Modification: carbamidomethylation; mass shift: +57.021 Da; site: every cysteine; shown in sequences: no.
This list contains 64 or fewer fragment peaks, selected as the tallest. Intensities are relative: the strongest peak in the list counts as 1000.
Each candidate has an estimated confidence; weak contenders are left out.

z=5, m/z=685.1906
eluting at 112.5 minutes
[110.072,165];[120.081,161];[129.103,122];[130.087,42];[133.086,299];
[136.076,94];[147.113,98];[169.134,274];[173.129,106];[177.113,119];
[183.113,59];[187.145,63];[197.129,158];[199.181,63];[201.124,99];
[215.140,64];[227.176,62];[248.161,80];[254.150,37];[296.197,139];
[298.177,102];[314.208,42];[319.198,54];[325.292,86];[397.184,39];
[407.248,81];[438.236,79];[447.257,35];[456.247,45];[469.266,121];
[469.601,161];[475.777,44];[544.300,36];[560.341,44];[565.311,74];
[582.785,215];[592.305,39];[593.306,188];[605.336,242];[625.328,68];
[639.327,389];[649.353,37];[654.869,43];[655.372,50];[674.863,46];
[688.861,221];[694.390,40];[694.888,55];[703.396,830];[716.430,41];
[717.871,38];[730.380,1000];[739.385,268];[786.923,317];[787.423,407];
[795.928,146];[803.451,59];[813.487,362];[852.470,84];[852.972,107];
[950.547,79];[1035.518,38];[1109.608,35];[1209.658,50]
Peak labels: 147.113 -> y1 +K; 248.161 -> y2 +T; 319.198 -> y3 +A; 447.257 -> y4 +Q; 560.341 -> y5 +L; 716.430 -> y7 +GV; 813.487 -> y8 +P; 407.248 -> y8(2+); 950.547 -> y9 +H; 475.777 -> y9(2+); 1209.658 -> y12 +TSA; 605.336 -> y12(2+); 654.869 -> y13(2+) +V; 703.396 -> y14(2+) +P; 469.266 -> y14(3+); 803.451 -> y16(2+) +SI; 1035.518 -> b8; 582.785 -> b9(2+) +E; 639.327 -> b10(2+) +L; 688.861 -> b11(2+) +V; 739.385 -> b12(2+) +T; 795.928 -> b13(2+) +L; 852.470 -> b14(2+) +L; 129.103 -> y1-18; 130.087 -> y1-17; 694.390 -> y14-18(2+); 694.888 -> y14-17(2+); 730.380 -> b12-18(2+); 786.923 -> b13-18(2+); 169.134 -> internal PV-28; 173.129 -> internal VT-28; 183.113 -> internal VT-18; 187.145 -> internal TL-28; 197.129 -> internal PV; 199.181 -> internal LL-28; 201.124 -> internal VT; 215.140 -> internal TL; 227.176 -> internal LL; 254.150 -> internal PGV; 296.197 -> internal LVT-18; 298.177 -> internal SIP; 314.208 -> internal LVT; 397.184 -> internal TSAH; 456.247 -> internal PVTSA; 593.306 -> internal PVTSAH; 110.072 -> imm(H); 120.081 -> imm(F); 136.076 -> imm(Y); 469.601 -> y14(3+) iso1; 655.372 -> y13(2+) iso1; 787.423 -> b13-18(2+) iso1; 852.972 -> b14(2+) iso1
Peptide candidates:
  YLHSHHFLELVTLLLSIPVTSAHPGVLQATK: 0.90
PTMs: none
Elemental formula: C160H253N41O42
Precursor mass error: +7.1 ppm
Bond coverage: 19 of 30
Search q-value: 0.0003
Source protein: Protein virilizer homolog (VIRMA, Q69YN4)
Protein positions: 675-705
Protein's organism: Homo sapiens
Observed mass: 3420.917 Da
Order taken from the database: Y1-L8, S16-I17, T20-A22, G25-V26

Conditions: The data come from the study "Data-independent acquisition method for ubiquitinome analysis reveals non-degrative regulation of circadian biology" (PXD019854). The sample material stems from Homo sapiens. enzyme=trypsin. Spectra from Q Exactive, fragmentation method HCD.